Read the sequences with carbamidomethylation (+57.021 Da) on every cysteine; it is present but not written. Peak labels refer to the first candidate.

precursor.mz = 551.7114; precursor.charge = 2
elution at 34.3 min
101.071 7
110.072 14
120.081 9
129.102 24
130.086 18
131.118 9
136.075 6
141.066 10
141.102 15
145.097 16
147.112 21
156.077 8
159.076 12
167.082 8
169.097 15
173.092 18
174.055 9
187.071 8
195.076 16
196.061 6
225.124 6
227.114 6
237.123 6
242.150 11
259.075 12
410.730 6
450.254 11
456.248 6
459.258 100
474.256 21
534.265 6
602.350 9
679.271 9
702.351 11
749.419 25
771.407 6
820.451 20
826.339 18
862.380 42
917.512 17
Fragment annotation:
147.112  y1 +K
679.271  y5
826.339  y6 +F
129.102  y1-H2O
130.086  y1-NH3
259.075  b2-H2O
120.081  imm(F)
Call: EM(ox)FENCEK
Confidence: 80%
Close rivals: none
Precursor neutral mass: 1101.408 Da

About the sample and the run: Proteins were subjected to digestion with trypsin. The peptide ions were fragmented by HCD.